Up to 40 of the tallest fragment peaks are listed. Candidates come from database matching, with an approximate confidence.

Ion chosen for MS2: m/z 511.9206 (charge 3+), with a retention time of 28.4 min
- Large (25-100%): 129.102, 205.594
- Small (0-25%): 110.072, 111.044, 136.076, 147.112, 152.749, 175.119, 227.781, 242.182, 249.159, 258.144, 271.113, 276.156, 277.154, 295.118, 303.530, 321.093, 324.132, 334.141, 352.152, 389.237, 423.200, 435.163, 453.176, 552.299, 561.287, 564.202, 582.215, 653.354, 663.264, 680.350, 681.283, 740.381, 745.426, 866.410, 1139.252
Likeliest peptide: EEHGEVISTYLEK
Match probability: 99%
Mods: none | Calculated mass: 1532.7359 Da | Bonds covered: 9 of 12 | Precursor neutral mass: 1532.740 Da | Order not shown by the fragments: E1-G4
Peak labels:
- y1-18, 129.102
- b5, 582.215
- b6, 681.283
- immonium Y, 136.076
- y6, 740.381
- b5-18, 564.202
- int(STY-18), 334.141
- y2-18, 258.144
- y2, 276.156
- immonium H, 110.072
- y4, 552.299
- int(STY), 352.152
- y1, 147.112
- b6-18, 663.264
- y3, 389.237
- b4-18, 435.163
- y10-17^2, 561.287
- int(HGEV), 423.200
- int(EHG), 324.132
- b4, 453.176
- y5, 653.354

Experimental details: The sample comes from Pyrococcus furiosus. Conditions of this sample: material: His-tag affinity eluate from cell lysate; genotype: His-tagged rpoD (RNA polymerase subunit D); treatment: pulldown bait: His-tagged RNA polymerase; time: 12 hours growth; medium: half-strength SME with yeast extract, peptone, pyruvate; setting: 95 °C, anaerobic. The protease here was trypsin. Spectra were acquired on Q Exactive HF.